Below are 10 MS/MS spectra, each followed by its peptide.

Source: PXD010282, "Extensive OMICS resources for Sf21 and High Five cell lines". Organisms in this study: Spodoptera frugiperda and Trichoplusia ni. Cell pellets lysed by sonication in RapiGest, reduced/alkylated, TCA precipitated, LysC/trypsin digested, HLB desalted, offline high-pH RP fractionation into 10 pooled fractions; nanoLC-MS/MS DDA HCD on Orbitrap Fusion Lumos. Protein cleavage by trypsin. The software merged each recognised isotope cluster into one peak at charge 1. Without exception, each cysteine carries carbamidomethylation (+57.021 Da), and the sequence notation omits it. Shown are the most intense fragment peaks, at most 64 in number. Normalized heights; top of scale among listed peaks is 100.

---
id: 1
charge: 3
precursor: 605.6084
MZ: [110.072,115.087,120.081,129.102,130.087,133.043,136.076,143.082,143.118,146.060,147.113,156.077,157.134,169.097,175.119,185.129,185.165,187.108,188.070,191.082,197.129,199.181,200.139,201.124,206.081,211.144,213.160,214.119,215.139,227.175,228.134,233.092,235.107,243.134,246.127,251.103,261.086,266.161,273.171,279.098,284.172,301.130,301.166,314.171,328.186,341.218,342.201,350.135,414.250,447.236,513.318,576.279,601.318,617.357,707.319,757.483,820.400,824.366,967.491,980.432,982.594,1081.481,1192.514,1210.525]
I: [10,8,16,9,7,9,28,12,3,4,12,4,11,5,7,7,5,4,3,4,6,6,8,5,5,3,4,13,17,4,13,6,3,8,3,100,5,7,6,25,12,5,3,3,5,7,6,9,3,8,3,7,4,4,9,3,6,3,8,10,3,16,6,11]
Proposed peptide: DYAAALETCLMEYHK (confidence 0.99)
Modifications: only the fixed ones | Molecular formula: C79H119N19O26S2 | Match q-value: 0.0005 | Order not shown by the fragments: D1-Y2, A4-L6
Peak labels:
* 110.072 = imm(H)
* 115.087 = int AA-28
* 129.102 = y1-18
* 130.087 = y1-17
* 133.043 = imm(C(cam))
* 136.076 = imm(Y)
* 143.082 = int AA
* 147.113 = y1
* 157.134 = int AL-28
* 185.129 = int AL
* 214.119 = int AAA
* 215.139 = int LE-28
* 235.107 = int YA
* 243.134 = int LE
* 251.103 = a2
* 261.086 = b2-18
* 266.161 = y2-18
* 279.098 = b2
* 284.172 = y2
* 301.130 = int YH
* 314.171 = int ALE
* 350.135 = b3
* 447.236 = y3
* 576.279 = y4
* 707.319 = y5
* 820.400 = y6
* 980.432 = y7
* 1081.481 = y8
* 1192.514 = y9-18
* 1210.525 = y9

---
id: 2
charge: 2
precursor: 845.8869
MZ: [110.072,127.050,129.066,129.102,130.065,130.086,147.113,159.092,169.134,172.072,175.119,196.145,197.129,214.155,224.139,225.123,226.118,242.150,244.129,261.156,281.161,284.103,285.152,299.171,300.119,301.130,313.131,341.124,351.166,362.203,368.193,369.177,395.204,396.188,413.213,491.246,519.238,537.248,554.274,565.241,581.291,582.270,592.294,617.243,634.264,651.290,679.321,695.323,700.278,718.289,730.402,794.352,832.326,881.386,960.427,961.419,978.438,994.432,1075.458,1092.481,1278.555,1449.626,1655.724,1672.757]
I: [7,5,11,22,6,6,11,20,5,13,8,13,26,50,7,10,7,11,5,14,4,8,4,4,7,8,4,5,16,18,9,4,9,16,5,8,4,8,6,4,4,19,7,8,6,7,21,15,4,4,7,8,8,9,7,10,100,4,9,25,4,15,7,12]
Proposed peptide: QIGNWNPSDSTETNK (confidence 0.99)
Modifications: none | Molecular formula: C70H107N21O28 | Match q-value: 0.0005 | Protein: Unconventional myosin-IXa isoform X1 (LOC118274396, A0A9R0DC63) | Position in protein: 1232-1246 | Order not shown by the fragments: Q1-I2
Peak labels:
* 129.102 = y1-18
* 130.086 = y1-17
* 147.113 = y1
* 159.092 = imm(W)
* 172.072 = int GN
* 214.155 = a2
* 224.139 = b2-18
* 225.123 = b2-17
* 242.150 = b2
* 244.129 = y2-17
* 261.156 = y2
* 281.161 = b3-18
* 299.171 = b3
* 300.119 = int PSD
* 301.130 = int NW
* 362.203 = y3
* 395.204 = b4-18
* 396.188 = b4-17
* 413.213 = b4
* 491.246 = y4
* 582.270 = b5-17
* 592.294 = y5
* 617.243 = int PSDSTE
* 679.321 = y6
* 695.323 = b6-18
* 794.352 = y7
* 881.386 = y8
* 960.427 = y9-18
* 961.419 = y9-17
* 978.438 = y9
* 994.432 = b9-18
* 1075.458 = y10-17
* 1092.481 = y10
* 1278.555 = y11
* 1449.626 = y13

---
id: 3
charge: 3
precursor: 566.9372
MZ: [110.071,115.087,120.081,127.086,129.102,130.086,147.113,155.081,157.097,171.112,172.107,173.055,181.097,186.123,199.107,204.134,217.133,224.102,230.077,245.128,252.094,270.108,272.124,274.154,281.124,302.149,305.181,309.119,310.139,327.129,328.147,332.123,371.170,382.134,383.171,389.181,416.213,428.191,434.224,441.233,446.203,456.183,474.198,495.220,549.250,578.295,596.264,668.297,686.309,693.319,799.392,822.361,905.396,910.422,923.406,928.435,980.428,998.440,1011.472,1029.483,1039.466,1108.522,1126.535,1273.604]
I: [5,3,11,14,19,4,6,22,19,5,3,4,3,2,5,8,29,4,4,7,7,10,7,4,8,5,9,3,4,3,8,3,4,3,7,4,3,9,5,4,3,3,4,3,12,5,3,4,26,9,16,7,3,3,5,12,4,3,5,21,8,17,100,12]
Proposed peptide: VGDGPFPTELHDETGK (confidence 0.99)
Modifications: none | Molecular formula: C74H111N19O27 | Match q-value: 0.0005 | Protein: Adenylosuccinate synthetase (LOC118275336, A0A2H1W6Y8) | Position in protein: 303-318 | Order not shown by the fragments: V1-G2, G4-P5
Peak labels:
* 110.071 = imm(H)
* 120.081 = imm(F)
* 127.086 = int GP-28
* 129.102 = a2
* 130.086 = y1-17
* 147.113 = y1
* 155.081 = int GP
* 157.097 = b2
* 171.112 = int PT-28
* 173.055 = int GD
* 181.097 = int PT-18
* 186.123 = y2-18
* 199.107 = int PT
* 204.134 = y2
* 217.133 = int PF-28
* 230.077 = int GDG
* 245.128 = int PF
* 270.108 = int DGP
* 272.124 = b3
* 302.149 = int GPF
* 305.181 = y3
* 310.139 = int PTE-18
* 327.129 = int GDGP
* 328.147 = int PTE
* 382.134 = int HDE
* 416.213 = y4-18
* 434.224 = y4
* 441.233 = int PTEL
* 495.220 = int ELHD
* 549.250 = y5
* 578.295 = int PTELH
* 668.297 = y6-18
* 686.309 = y6
* 693.319 = int PTELHD
* 799.392 = y7
* 910.422 = y8-18
* 928.435 = y8
* 1011.472 = y9-18
* 1029.483 = y9
* 1108.522 = y10-18
* 1126.535 = y10
* 1273.604 = y11

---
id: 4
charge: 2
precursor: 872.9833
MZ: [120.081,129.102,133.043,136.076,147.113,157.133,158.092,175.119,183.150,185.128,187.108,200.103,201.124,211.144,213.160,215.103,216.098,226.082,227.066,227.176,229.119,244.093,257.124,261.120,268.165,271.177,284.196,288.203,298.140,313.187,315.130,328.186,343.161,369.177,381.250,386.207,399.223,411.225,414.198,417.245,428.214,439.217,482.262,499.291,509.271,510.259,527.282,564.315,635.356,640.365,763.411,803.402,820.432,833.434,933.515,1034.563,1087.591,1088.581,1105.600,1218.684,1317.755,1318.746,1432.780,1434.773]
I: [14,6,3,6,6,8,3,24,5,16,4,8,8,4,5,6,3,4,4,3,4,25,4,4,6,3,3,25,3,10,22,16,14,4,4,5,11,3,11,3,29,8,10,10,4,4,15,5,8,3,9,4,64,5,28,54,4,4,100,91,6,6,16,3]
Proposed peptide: LAQDVIATIGQAFELR (confidence 0.99)
Modifications: none | Molecular formula: C78H129N21O24 | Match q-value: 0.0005 | Order not shown by the fragments: L1-A2
Peak labels:
* 120.081 = imm(F)
* 157.133 = a2
* 158.092 = y1-17
* 175.119 = y1
* 185.128 = b2
* 187.108 = int DV-28
* 200.103 = int AQ
* 213.160 = int VI
* 215.103 = int DV
* 216.098 = int QD-28
* 244.093 = int QD
* 257.124 = int GQA
* 271.177 = y2-17
* 284.196 = int VIA
* 288.203 = y2
* 313.187 = b3
* 315.130 = int AQD
* 328.186 = int DVI
* 343.161 = int QDV
* 399.223 = int DVIA
* 414.198 = int AQDV
* 417.245 = y3
* 428.214 = b4
* 499.291 = a5
* 509.271 = b5-18
* 510.259 = b5-17
* 527.282 = b5
* 564.315 = y4
* 635.356 = y5
* 640.365 = b6
* 763.411 = y6
* 803.402 = y7-17
* 820.432 = y7
* 933.515 = y8
* 1034.563 = y9
* 1087.591 = y10-18
* 1088.581 = y10-17
* 1105.600 = y10
* 1218.684 = y11
* 1317.755 = y12
* 1432.780 = y13

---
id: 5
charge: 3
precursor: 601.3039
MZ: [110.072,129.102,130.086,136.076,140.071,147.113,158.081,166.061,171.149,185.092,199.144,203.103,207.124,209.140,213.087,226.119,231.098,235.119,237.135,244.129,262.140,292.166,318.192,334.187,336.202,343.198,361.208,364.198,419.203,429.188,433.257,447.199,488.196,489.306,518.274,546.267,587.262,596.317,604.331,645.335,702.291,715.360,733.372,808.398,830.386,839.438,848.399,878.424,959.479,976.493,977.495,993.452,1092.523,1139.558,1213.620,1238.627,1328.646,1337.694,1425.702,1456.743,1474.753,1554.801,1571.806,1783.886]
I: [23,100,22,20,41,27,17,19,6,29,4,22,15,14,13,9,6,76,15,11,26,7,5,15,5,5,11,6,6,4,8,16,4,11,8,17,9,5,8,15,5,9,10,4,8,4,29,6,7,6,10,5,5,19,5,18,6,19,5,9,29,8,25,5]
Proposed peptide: ETPHVVYKDEDKVDK (confidence 0.99)
Modifications: none | Molecular formula: C79H124N20O28 | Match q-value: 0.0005 | Order not shown by the fragments: E1-T2
Peak labels:
* 110.072 = imm(H)
* 129.102 = y1-18
* 130.086 = y1-17
* 136.076 = imm(Y)
* 147.113 = y1
* 171.149 = int VV-28
* 199.144 = int VV
* 203.103 = a2
* 207.124 = int PH-28
* 209.140 = int HV-28
* 213.087 = b2-18
* 231.098 = b2
* 235.119 = int PH
* 237.135 = int HV
* 244.129 = y2-18
* 262.140 = y2
* 292.166 = int YK
* 334.187 = int PHV
* 336.202 = int HVV
* 343.198 = y3-18
* 361.208 = y3
* 433.257 = int PHVV
* 447.199 = b4-18
* 488.196 = int KDED
* 489.306 = y4
* 546.267 = b5-18
* 596.317 = int PHVVY
* 604.331 = y5
* 645.335 = b6-18
* 715.360 = y6-18
* 733.372 = y6
* 808.398 = b7-18
* 830.386 = y7-18
* 848.399 = y7
* 976.493 = y8
* 1139.558 = y9
* 1238.627 = y10
* 1337.694 = y11
* 1456.743 = y12-18
* 1474.753 = y12
* 1571.806 = y13

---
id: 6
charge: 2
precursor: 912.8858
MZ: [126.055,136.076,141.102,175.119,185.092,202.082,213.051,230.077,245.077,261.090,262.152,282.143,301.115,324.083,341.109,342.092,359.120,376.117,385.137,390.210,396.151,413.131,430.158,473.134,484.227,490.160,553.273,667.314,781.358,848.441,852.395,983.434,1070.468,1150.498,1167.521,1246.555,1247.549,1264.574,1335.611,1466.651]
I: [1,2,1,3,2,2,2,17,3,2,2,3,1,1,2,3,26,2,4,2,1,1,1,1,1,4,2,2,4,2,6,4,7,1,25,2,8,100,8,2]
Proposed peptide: NDEMAPPSMANNYQSR (confidence 0.99)
Modifications: none | Molecular formula: C73H113N23O28S2 | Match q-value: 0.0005 | Order not shown by the fragments: N1-D2
Peak labels:
* 136.076 = imm(Y)
* 175.119 = y1
* 185.092 = int PS
* 202.082 = a2
* 213.051 = b2-17
* 230.077 = b2
* 245.077 = int DE
* 261.090 = int EM
* 262.152 = y2
* 282.143 = int PPS
* 341.109 = b3-18
* 342.092 = b3-17
* 359.120 = b3
* 376.117 = int DEM
* 390.210 = y3
* 473.134 = b4-17
* 490.160 = b4
* 553.273 = y4
* 667.314 = y5
* 781.358 = y6
* 852.395 = y7
* 983.434 = y8
* 1070.468 = y9
* 1150.498 = y10-17
* 1167.521 = y10
* 1246.555 = y11-18
* 1247.549 = y11-17
* 1264.574 = y11
* 1335.611 = y12
* 1466.651 = y13

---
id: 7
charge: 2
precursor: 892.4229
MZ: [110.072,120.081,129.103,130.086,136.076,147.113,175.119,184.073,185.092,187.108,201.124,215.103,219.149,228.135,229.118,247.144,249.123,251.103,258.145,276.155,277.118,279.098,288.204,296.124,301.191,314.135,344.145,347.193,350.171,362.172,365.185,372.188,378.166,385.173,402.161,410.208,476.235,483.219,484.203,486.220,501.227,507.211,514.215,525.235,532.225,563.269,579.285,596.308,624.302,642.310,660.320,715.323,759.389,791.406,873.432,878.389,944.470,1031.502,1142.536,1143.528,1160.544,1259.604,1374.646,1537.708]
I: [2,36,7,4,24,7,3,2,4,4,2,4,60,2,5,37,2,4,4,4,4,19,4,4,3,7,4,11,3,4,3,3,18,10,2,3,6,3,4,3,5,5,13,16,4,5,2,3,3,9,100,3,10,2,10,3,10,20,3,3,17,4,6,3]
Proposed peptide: FVYDVESANVPSEAEK (confidence 0.99)
Modifications: none | Molecular formula: C79H118N18O29 | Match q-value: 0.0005 | Order not shown by the fragments: F1-V2
Peak labels:
* 120.081 = imm(F)
* 129.103 = y1-18
* 130.086 = y1-17
* 136.076 = imm(Y)
* 147.113 = y1
* 185.092 = int PS
* 187.108 = int DV-28
* 201.124 = int VE-28
* 215.103 = int DV
* 219.149 = a2
* 229.118 = int VE
* 247.144 = b2
* 251.103 = int YD-28
* 258.145 = y2-18
* 276.155 = y2
* 279.098 = int YD
* 296.124 = int PSE-18
* 314.135 = int PSE
* 344.145 = int DVE
* 347.193 = y3
* 372.188 = int SANV
* 378.166 = int VYD
* 385.173 = int PSEA
* 402.161 = int ESAN
* 410.208 = b3
* 476.235 = y4
* 507.211 = int YDVE
* 514.215 = int PSEAE
* 525.235 = b4
* 563.269 = y5
* 596.308 = a5
* 624.302 = b5
* 642.310 = y6-18
* 660.320 = y6
* 759.389 = y7
* 873.432 = y8
* 944.470 = y9
* 1031.502 = y10
* 1142.536 = y11-18
* 1160.544 = y11
* 1259.604 = y12
* 1374.646 = y13
* 1537.708 = y14

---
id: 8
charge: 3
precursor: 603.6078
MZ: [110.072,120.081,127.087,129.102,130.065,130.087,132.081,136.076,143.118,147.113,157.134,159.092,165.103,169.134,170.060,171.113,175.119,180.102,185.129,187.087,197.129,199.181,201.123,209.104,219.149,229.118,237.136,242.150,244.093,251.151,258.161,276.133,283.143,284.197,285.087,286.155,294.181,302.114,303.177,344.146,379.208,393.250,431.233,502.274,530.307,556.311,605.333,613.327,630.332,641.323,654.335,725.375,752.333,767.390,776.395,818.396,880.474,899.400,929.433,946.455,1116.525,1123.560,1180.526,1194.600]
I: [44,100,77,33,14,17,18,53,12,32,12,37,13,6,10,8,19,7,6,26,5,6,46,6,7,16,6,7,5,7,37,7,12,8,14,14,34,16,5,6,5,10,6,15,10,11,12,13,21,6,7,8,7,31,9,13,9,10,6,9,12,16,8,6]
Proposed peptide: VWDLDSM[+15.9949]QCQHVFK (confidence 0.98)
Modifications: oxidation on M7 | Molecular formula: C79H117N21O24S2 | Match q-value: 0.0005 | Order not shown by the fragments: V1-W2, D3-D5, S6-M7, C9-Q10
Peak labels:
* 110.072 = imm(H)
* 120.081 = imm(F)
* 129.102 = y1-18
* 130.087 = y1-17
* 147.113 = y1
* 159.092 = imm(W)
* 197.129 = y3^2
* 258.161 = a2
* 286.155 = b2
* 294.181 = y2
* 344.146 = int DLD
* 393.250 = y3
* 530.307 = y4
* 818.396 = y6
* 929.433 = y7-17
* 946.455 = y7
* 1116.525 = y9-64
* 1180.526 = y9

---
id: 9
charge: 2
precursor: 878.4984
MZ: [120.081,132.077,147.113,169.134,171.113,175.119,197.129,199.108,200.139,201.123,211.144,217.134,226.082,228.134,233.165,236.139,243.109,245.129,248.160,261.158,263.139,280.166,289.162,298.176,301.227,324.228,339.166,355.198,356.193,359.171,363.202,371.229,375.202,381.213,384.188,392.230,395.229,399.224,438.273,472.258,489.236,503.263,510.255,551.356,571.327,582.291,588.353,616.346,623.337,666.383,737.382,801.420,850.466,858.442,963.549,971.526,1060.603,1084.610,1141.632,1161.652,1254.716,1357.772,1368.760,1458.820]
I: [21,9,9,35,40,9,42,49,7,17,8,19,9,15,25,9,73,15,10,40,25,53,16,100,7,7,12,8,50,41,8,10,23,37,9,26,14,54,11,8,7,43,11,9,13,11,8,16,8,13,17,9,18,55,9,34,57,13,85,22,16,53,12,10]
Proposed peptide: TPVTPVTPILNIDFTK (confidence 0.99)
Modifications: none | Molecular formula: C82H134N18O24 | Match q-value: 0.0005 | Order not shown by the fragments: T1-P2, P5-V6
Peak labels:
* 120.081 = imm(F)
* 147.113 = y1
* 171.113 = a2
* 199.108 = b2
* 248.160 = y2
* 280.166 = b3-18
* 298.176 = b3
* 324.228 = int PIL
* 371.229 = a4
* 381.213 = b4-18
* 395.229 = y3
* 399.224 = b4
* 438.273 = int PILN
* 510.255 = y4
* 551.356 = int PILNI
* 623.337 = y5
* 666.383 = int PILNID
* 737.382 = y6
* 850.466 = y7
* 963.549 = y8
* 1060.603 = y9
* 1161.652 = y10
* 1357.772 = y12
* 1458.820 = y13

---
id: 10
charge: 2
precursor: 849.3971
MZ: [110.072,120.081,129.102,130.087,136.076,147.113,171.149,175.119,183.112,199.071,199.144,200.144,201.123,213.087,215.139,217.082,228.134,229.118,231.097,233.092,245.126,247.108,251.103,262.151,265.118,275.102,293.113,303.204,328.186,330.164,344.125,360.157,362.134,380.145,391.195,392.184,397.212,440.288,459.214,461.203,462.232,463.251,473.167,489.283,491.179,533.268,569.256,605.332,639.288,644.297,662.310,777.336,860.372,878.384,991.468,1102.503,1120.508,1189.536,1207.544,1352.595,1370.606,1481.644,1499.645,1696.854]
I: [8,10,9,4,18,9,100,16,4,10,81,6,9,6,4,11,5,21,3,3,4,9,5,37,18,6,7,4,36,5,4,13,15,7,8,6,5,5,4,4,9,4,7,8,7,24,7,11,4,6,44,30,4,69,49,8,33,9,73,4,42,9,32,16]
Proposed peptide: VVEYSELTDEAAESR (confidence 0.99)
Modifications: none | Molecular formula: C71H112N18O30 | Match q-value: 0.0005 | Order not shown by the fragments: none
Peak labels:
* 136.076 = imm(Y)
* 171.149 = a2
* 175.119 = y1
* 199.071 = int SE-18
* 199.144 = b2
* 201.123 = int VE-28
* 215.139 = int LT
* 217.082 = int SE
* 229.118 = int VE
* 233.092 = int YS-18
* 245.126 = y2-17
* 251.103 = int YS
* 262.151 = y2
* 265.118 = int EY-28
* 275.102 = int EY-18
* 293.113 = int EY
* 328.186 = b3
* 330.164 = int SEL
* 362.134 = int EYS-18
* 380.145 = int EYS
* 391.195 = y3
* 392.184 = int VEY
* 462.232 = y4
* 533.268 = y5
* 644.297 = y6-18
* 662.310 = y6
* 777.336 = y7
* 860.372 = y8-18
* 878.384 = y8
* 991.468 = y9
* 1102.503 = y10-18
* 1120.508 = y10
* 1189.536 = y11-18
* 1207.544 = y11
* 1352.595 = y12-18
* 1370.606 = y12
* 1481.644 = y13-18
* 1499.645 = y13